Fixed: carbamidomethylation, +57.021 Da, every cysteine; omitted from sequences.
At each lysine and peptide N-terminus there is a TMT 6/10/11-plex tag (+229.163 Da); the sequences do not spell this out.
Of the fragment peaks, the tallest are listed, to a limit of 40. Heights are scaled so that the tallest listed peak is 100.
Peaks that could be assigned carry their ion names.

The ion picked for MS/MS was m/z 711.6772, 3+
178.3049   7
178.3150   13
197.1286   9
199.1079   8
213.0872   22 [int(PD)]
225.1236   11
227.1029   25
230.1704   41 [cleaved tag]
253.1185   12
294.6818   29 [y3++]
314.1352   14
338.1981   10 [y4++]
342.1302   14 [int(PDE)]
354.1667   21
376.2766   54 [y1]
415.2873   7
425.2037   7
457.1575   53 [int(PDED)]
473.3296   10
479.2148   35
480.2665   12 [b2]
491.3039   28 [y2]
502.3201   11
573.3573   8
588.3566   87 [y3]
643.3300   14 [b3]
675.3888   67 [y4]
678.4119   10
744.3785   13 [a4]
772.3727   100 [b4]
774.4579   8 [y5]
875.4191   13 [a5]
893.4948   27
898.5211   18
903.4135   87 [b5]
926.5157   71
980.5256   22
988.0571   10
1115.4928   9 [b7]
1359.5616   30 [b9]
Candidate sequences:
  SYYEMPDEDVSPDK, confident, 99%
Precursor error: +3.4 ppm
Explained intensity: 66%
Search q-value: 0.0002

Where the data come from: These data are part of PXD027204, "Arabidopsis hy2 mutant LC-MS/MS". Source species: Arabidopsis thaliana. Sample details: strain: Col-4; material: seedlings; genotype: wild type; medium: half-strength Murashige and Skoog, 1% sucrose, agar; fraction: 5. Proteins were digested with trypsin. How were the spectra acquired? On Orbitrap Fusion Lumos, using HCD.